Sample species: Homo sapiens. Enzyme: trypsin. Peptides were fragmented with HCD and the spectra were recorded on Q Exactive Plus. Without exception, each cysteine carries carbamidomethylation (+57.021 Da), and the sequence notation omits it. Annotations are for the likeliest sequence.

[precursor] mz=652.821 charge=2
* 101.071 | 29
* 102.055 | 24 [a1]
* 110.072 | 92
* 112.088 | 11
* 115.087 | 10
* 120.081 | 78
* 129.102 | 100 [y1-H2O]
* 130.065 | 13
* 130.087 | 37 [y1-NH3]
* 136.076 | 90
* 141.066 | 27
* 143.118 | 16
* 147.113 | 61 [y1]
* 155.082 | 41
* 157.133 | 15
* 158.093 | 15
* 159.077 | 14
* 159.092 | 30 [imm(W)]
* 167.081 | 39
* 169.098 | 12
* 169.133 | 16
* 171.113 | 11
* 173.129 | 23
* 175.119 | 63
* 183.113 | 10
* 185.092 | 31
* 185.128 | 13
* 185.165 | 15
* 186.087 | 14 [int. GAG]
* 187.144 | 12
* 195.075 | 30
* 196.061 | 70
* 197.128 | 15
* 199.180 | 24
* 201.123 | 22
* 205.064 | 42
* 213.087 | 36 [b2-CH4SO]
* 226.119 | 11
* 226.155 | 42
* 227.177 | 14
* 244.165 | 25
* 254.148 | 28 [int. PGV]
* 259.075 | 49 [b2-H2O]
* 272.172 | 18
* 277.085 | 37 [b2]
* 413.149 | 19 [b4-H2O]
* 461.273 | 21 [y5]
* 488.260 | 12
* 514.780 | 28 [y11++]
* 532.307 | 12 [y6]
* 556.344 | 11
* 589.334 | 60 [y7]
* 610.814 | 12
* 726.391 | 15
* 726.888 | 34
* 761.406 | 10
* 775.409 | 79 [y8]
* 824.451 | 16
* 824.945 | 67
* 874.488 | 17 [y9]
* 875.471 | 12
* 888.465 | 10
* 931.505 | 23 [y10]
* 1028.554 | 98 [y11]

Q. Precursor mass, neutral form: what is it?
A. That works out to 1303.627 Da: (m/z − 1.00728) × 2.

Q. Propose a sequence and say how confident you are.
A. EM[Oxidation]PGVWGAGGSLK
Estimated confidence: firm

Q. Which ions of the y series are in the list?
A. y1, y5, y6, y7, y8, y9, y10 and y11.

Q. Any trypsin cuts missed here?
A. Zero.